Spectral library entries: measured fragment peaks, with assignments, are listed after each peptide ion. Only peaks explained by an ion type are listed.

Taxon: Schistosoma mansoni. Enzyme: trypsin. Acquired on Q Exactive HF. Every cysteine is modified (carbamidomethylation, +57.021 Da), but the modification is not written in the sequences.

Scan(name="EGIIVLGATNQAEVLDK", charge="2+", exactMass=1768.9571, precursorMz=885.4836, ms2={129.101: (8, "y1-H2O"), 130.086: (4, "y1-NH3"), 187.071: (13, "b2"), 262.138: (6, "y2"), 282.146: (7, "b3-H2O"), 284.197: (11, "internal-GII"), 300.155: (44, "b3"), 385.243: (8, "a4"), 413.239: (25, "b4"), 474.292: (17, "y4"), 603.335: (7, "y5"), 916.477: (10, "y8"), 1145.578: (100, "y11"), 1258.659: (64, "y12"), 1357.730: (14, "y13")})
Match probability: 0.99

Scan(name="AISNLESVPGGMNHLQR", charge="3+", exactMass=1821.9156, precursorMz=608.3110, ms2={157.133: (15, "a2"), 175.119: (5, "y1"), 185.128: (6, "b2"), 197.128: (1, "internal-VP"), 200.139: (5, "internal-NL-CO"), 202.082: (7, "internal-SN"), 215.138: (2, "internal-LE-CO"), 228.134: (4, "internal-NL"), 243.133: (3, "internal-LE"), 272.162: (1, "b3"), 297.157: (2, "internal-ISN-H2O"), 303.176: (2, "y2"), 312.155: (2, "internal-LES-H2O"), 315.166: (2, "internal-ISN"), 330.165: (2, "internal-LES"), 368.194: (1, "b4-H2O"), 416.260: (1, "y3"), 553.319: (2, "y4"), 855.422: (4, "y7"), 912.448: (11, "y8"), 992.473: (5, "y9-NH3"), 1009.497: (100, "y9")})
Match probability: 0.99

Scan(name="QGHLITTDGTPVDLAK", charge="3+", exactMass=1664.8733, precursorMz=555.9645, ms2={129.102: (44, "y1-H2O"), 130.086: (15, "y1-NH3"), 147.112: (26, "y1"), 200.140: (8, "y2-H2O"), 201.123: (35, "y2-NH3"), 218.149: (10, "y2"), 274.103: (5, "internal-TDG"), 305.135: (6, "b3-H2O"), 306.120: (18, "b3-NH3"), 312.154: (47, "internal-PVD"), 323.146: (14, "b3"), 331.234: (16, "y3"), 418.219: (9, "b4-H2O"), 419.203: (23, "b4-NH3"), 425.239: (9, "internal-PVDL"), 436.228: (13, "b4"), 446.261: (27, "y4"), 496.277: (16, "internal-PVDLA"), 545.330: (5, "y5"), 549.314: (23, "b5"), 642.381: (100, "y6"), 800.450: (13, "y8"), 923.460: (9, "b9")})
Match probability: 0.99